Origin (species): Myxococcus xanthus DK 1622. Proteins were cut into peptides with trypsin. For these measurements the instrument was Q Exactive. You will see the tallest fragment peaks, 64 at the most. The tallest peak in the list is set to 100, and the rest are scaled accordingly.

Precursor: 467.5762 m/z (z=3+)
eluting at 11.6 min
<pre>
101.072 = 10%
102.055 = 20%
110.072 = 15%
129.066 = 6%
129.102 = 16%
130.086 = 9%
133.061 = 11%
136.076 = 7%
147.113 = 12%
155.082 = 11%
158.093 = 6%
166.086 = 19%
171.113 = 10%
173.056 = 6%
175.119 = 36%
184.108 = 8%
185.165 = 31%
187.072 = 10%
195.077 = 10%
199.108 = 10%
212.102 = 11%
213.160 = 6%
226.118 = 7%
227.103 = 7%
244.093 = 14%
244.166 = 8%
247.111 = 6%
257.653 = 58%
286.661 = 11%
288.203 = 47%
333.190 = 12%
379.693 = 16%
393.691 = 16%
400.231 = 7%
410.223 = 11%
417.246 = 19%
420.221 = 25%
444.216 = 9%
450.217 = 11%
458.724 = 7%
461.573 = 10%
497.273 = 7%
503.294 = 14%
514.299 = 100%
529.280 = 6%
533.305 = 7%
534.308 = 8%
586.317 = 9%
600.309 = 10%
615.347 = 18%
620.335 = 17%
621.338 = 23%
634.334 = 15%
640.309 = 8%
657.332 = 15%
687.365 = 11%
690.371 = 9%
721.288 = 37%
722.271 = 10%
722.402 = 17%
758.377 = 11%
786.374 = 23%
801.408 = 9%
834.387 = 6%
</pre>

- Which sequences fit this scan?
  KRDEAGETPELR
Match confidence: 99%
Other contenders: -

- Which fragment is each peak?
  514.299 y4 | 257.653 y4^2 | 288.203 y2 | 175.119 y1 | 786.374 b7 | 102.055 E immonium | 417.246 y3 | 615.347 y5 | 393.691 b7^2 | 657.332 b6 | 758.377 a7 | 101.072 int(AG-CO) | 461.573 precursor-H2O^3 | 187.072 int(GE) | 199.108 int(TP) | 600.309 b5 | 171.113 int(TP-CO) | 801.408 y7 | 444.216 b8^2 | 640.309 b6-NH3 | 227.103 int(PE) | 400.231 b3 | 497.273 y4-NH3 | 129.066 int(AG) | 158.093 y1-NH3
Probable co-eluting peptide: NPTSLSGTR [z=2] - 212.102 b2 | 333.190 y3 | 420.221 y4 | 533.305 y5 | 620.335 y6